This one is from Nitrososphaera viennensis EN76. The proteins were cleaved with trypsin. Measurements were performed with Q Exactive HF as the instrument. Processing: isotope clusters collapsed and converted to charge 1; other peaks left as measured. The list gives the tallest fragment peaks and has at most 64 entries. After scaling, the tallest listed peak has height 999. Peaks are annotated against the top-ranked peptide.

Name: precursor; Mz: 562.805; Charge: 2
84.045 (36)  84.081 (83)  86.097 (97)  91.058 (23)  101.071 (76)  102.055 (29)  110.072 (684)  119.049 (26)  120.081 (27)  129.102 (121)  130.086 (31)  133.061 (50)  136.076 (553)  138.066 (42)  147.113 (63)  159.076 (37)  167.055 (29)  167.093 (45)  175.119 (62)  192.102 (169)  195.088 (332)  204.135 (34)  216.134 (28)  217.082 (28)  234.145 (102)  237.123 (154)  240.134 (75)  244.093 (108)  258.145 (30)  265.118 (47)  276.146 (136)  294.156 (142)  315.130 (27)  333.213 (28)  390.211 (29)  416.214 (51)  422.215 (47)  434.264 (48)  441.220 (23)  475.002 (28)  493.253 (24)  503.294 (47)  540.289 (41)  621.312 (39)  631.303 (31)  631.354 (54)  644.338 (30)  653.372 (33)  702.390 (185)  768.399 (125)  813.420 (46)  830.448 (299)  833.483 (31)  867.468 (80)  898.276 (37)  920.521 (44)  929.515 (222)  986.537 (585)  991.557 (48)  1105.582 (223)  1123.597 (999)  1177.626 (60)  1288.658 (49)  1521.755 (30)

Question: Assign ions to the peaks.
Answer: [(175.119, "y1"), (441.220, "y3"), (540.289, "y4"), (653.372, "y5"), (768.399, "y6"), (867.468, "y7"), (159.076, "b2"), (258.145, "b3"), (240.134, "b3-18"), (84.045, "Imm-E-18"), (86.097, "Imm-L/I"), (102.055, "Imm-E"), (110.072, "Imm-H")]

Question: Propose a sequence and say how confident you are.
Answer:
  GTVVDIVHER (almost certain, 99%)